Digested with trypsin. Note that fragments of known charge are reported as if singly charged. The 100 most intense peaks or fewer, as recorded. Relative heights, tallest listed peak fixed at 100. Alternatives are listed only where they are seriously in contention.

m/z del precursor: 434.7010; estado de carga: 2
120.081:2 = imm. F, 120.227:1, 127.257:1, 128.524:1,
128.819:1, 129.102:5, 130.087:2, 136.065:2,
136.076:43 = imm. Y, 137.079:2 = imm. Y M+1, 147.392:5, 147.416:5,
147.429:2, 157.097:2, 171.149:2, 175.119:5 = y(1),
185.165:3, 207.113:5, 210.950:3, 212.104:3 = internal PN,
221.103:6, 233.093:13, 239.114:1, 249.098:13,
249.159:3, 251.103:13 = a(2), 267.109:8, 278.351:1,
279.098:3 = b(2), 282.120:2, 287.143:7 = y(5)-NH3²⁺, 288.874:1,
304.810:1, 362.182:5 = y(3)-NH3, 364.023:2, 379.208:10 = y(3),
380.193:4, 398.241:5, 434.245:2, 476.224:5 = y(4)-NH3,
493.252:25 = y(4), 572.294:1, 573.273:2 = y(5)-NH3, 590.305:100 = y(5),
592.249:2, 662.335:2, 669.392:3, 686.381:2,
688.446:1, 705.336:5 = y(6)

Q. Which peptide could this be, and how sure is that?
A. YDPNGFR
Assignment confidence: secure, 98%

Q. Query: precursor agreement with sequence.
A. Theory gives m/z 434.7010; the error is then -0.1 ppm.

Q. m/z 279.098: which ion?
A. The peak at m/z 279.098 comes from b(2), that is, the first 2 residues (YD), charge 1+.